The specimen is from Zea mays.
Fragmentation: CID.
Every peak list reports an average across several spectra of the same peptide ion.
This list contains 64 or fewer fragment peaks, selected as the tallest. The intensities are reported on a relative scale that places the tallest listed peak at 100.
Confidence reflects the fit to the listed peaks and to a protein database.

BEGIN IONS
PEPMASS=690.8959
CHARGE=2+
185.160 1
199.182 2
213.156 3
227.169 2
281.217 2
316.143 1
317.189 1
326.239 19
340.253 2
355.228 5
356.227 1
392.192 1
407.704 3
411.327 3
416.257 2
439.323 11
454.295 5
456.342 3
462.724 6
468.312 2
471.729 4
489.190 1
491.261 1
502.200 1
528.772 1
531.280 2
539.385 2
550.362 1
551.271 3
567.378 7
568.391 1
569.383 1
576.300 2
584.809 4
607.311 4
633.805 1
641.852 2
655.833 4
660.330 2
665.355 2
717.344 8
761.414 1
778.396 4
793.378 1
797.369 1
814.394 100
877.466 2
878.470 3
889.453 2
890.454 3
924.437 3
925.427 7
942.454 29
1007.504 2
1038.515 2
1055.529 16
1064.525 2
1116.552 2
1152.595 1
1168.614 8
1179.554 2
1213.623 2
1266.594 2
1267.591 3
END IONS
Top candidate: VIIIQPGEDVAAR (99%)
PTMs: none; Chemical formula: C61H105N17O19; Backbone bonds with an ion: 9 of 12; Order not fixed by the main ion series: V1-I2, A11-R13
Labelled peaks: {"317.19": "y3+", "416.26": "y4+", "531.28": "y5+", "660.33": "y6+", "717.34": "y7+", "814.39": "y8+", "407.70": "y8++", "942.45": "y9+", "471.73": "y9++", "1055.53": "y10+", "1168.61": "y11+", "584.81": "y11++", "213.16": "b2+", "326.24": "b3+", "439.32": "b4+", "567.38": "b5+", "797.37": "y8-NH3+", "924.44": "y9-H2O+", "925.43": "y9-NH3+", "462.72": "y9-H2O++", "1038.52": "y10-NH3+", "576.30": "y11-NH3++", "185.16": "a2+", "411.33": "a4+", "539.39": "a5+", "199.18": "internal II-CO", "227.17": "internal II", "340.25": "internal III", "355.23": "internal IIQ", "468.31": "internal IIIQ", "356.23": "internal IIQ isotope", "568.39": "b5+ isotope"}